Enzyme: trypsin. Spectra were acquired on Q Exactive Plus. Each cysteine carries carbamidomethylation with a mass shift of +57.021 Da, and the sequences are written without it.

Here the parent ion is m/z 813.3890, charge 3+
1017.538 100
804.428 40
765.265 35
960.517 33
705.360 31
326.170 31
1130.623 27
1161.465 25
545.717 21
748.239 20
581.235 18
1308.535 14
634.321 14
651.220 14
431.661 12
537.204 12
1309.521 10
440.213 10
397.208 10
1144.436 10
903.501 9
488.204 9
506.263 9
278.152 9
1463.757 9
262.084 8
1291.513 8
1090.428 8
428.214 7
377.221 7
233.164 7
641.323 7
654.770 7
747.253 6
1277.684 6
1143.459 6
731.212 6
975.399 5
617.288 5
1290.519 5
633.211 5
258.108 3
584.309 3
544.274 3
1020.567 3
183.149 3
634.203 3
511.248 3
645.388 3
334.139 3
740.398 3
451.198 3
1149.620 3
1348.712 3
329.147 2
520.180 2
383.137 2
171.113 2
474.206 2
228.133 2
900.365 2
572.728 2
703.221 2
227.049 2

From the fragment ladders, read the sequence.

For the precursor at m/z 813.3890 in charge state 3+, the neutral mass is 2437.145 Da.

Beginning at water plus a proton (19.018), read the y ions from the C-terminus:
y2 278.152: +259.134 = a gap, perhaps K + M
y3 377.221: +99.069 = V
y4 506.263: +129.042 = E
y5 634.321: +128.058 = Q
y6 705.360: +71.039 = A
y7 804.428: +99.068 = V
y8 903.501: +99.073 = V
y9 960.517: +57.016 = G
y10 1017.538: +57.021 = G
y11 1130.623: +113.085 = L/I
y12 1277.684: +147.061 = F
y(n) 1463.757: +186.073 = a gap, perhaps W, or A + D, or E + G
Interval from the last y ion to the full peptide (MH+): 974.40 = a gap, not read here

From a start of one proton (1.007), the b ions read from the N-terminal end:
b2 262.084: +261.077 = a gap, perhaps C(+57.02) + T, or M(+15.99) + N
b(n) 520.180: +258.096 = tentatively E + E
b(n) 651.220: +131.040 = M
b(n) 765.265: +114.045 = N
b(n) 975.399: +210.134 = a gap, perhaps L/I + P
b(n) 1090.428: +115.029 = D
b(n) 1161.465: +71.037 = A
b(n) 1308.535: +147.070 = F

Result: [gap 261.077][gap 258.096]MN[gap 210.134]DAFLGGVVAQEV[gap 259.134], incomplete where a mass is shown. Any L could be I.

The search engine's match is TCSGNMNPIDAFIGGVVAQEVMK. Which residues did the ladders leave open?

261.077: TC[Carbamidomethyl], 261.078 by calculation
258.096: SGN, 258.096 by calculation
210.134: PI, 210.137 by calculation
259.134: MK, 259.135 by calculation
Calculated mass 2437.144 Da; observed 2437.145 Da.

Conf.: 0.99
Peak identities:
- internal-IG, 171.113
- internal-IGG, 228.133
- internal-QE, 258.108
- b_2+, 262.084
- y_2+, 278.152
- internal-PID, 326.170
- internal-AQE, 329.147
- internal-DAF, 334.139
- y_3+, 377.221
- internal-PIDA, 397.208
- internal-VAQE, 428.214
- internal-NPID, 440.213
- y_4+, 506.263
- b_5+, 520.180
- internal-PIDAF, 544.274
- b_6-H2O+, 633.211
- y_5+, 634.321
- b_6+, 651.220
- y_6+, 705.360
- b_7-H2O+, 747.253
- b_7-NH3+, 748.239
- b_7+, 765.265
- y_7+, 804.428
- y_8+, 903.501
- y_9+, 960.517
- b_9+, 975.399
- y_10+, 1017.538
- b_10+, 1090.428
- y_11+, 1130.623
- b_11-H2O+, 1143.459
- b_11-NH3+, 1144.436
- b_11+, 1161.465
- y_12+, 1277.684
- b_12-H2O+, 1290.519
- b_12-NH3+, 1291.513
- b_12+, 1308.535
- y_14+, 1463.757